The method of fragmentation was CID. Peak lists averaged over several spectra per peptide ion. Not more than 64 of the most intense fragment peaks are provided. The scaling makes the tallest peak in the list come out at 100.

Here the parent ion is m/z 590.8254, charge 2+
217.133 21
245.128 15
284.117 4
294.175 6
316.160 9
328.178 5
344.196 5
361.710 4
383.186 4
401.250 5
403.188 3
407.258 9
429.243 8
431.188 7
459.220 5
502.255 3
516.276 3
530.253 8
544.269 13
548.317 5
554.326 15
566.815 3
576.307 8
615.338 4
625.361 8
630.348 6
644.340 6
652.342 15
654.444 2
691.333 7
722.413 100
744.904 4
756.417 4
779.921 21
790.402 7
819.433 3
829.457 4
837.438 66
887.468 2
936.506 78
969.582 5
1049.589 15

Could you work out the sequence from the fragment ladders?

The neutral mass of the precursor (m/z 590.8254, 2+) is 1179.636 Da.

The y ions, taken from the C-terminus, build up from water plus a proton (19.018):
y2 294.175: +275.157 = perhaps F + K (order unknown)
y3 407.258: +113.083 = L/I
y4 554.326: +147.068 = F
y5 625.361: +71.035 = A
y6 722.413: +97.052 = P
y7 837.438: +115.025 = D
y8 936.506: +99.068 = V
y9 1049.589: +113.083 = L/I
The whole peptide (MH+) lies 131.05 above the last y ion, matching M

From a start of one proton (1.007), the b ions read from the N-terminal end:
b2 245.128: +244.121 = perhaps F + P, or L/I + M (order unknown)
b3 344.196: +99.068 = V
b4 459.220: +115.024 = D

From these steps alone: MLVDPAFL(275.157 Da). Each L may be isoleucine.

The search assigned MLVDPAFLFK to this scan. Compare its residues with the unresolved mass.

- FK: calculated 275.163, observed 275.157
The whole peptide comes to 1179.636 Da, against 1179.636 measured.

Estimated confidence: 99%
Ions assigned: y2 (294.18), y3 (407.26), y4 (554.33), y5 (625.36), y6 (722.41), y6++ (361.71), y7 (837.44), y8 (936.51), y9 (1049.59), b2 (245.13), b3 (344.20), b4 (459.22), y7-H2O (819.43), a2 (217.13), int(DPA) (284.12), int(PAF) (316.16), int(LVD) (328.18), int(VDPA) (383.19), int(PAFL) (429.24), int(DPAF) (431.19), int(PAFLF) (576.31)